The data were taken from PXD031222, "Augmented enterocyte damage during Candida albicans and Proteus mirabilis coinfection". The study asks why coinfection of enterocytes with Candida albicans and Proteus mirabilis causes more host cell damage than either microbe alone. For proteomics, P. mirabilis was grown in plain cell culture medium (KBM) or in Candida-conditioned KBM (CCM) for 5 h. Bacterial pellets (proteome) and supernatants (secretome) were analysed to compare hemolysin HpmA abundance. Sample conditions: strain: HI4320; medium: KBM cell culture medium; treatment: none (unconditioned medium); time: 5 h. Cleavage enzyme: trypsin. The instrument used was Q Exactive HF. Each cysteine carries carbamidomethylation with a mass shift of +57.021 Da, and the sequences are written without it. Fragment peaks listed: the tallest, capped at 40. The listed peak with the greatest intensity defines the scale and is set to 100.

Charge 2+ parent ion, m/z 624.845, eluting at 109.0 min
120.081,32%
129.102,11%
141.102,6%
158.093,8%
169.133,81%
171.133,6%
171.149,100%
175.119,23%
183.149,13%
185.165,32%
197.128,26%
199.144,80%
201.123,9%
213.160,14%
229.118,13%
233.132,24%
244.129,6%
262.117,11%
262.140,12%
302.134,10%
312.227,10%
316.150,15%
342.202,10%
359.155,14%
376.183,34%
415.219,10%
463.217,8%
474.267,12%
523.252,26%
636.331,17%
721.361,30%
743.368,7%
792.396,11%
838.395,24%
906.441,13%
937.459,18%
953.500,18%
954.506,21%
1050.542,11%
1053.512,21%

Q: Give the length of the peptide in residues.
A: The peptide has 11 residues.

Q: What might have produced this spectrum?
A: VVIVSDLFNDK [99%]

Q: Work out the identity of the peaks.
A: 171.149 [a2]; 199.144 [b2]; 376.183 [y3]; 185.165 [internal VI-CO]; 120.081 [imm. F]; 523.252 [y4]; 838.395 [y7]; 937.459 [y8]; 636.331 [y5]; 316.150 [internal SDL]; 359.155 [y3-NH3]; 213.160 [internal VI]; 229.118 [internal DL]; 262.140 [y2]; 1050.542 [y9]; 129.102 [y1-H2O]; 262.117 [internal FN]; 302.134 [internal VSD]; 415.219 [internal IVSD]; 312.227 [b3]; 201.123 [internal DL-CO]; 463.217 [internal SDLF]; 244.129 [y2-H2O]

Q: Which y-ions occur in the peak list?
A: y2, y3, y4, y5, y7, y8 and y9.

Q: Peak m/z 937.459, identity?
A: m/z: 937.459 | Ion: y8 | Description: the last 8 residues (VSDLFNDK), charge 1+

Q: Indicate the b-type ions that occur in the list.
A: b2 and b3.